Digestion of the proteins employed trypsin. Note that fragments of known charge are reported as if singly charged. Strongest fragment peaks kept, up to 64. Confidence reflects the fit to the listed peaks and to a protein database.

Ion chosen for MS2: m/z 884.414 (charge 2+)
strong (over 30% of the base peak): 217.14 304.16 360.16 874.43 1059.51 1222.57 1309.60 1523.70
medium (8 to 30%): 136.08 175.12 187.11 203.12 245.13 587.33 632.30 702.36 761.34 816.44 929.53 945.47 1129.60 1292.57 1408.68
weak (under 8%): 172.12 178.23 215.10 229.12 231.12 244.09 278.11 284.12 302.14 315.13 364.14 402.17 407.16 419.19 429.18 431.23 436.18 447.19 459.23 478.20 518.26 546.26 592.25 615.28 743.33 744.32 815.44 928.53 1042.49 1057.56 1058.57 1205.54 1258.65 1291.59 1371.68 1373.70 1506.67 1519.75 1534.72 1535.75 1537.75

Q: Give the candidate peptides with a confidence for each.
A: MLDVSYNALENVDER
Assignment confidence: 99%
Lower-ranked matches: none in contention

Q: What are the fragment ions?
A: 175.12 is y1, 304.16 is y2, 419.19 is y3, 518.26 is y4, 632.30 is y5, 761.34 is y6, 874.43 is y7, 945.47 is y8, 1059.51 is y9, 1222.57 is y10, 1309.60 is y11, 1408.68 is y12, 1523.70 is y13, 245.13 is b2, 360.16 is b3, 459.23 is b4, 546.26 is b5, 402.17 is y3-NH3, 615.28 is y5-NH3, 743.33 is y6-H2O, 744.32 is y6-NH3, 1042.49 is y9-NH3, 1205.54 is y10-NH3, 1291.59 is y11-H2O, 1292.57 is y11-NH3, 1506.67 is y13-NH3, 217.14 is a2, 431.23 is a4, 187.11 is int. VS, 215.10 is int. DV, 229.12 is int. LD, 244.09 is int. EN, 278.11 is int. YN, 284.12 is int. DVS-H2O, 302.14 is int. DVS, 436.18 is int. SYNA, 136.08 is imm. Y

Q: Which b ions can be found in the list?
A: b2, b3, b4 and b5.

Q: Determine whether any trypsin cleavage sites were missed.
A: None.

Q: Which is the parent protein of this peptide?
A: Toll-like receptor 6 (LOC113498112, A0A7E5VZU5, Trichoplusia ni), residues 603 to 617.

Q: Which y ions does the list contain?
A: y1, y2, y3, y4, y5, y6, y7, y8, y9, y10, y11, y12 and y13.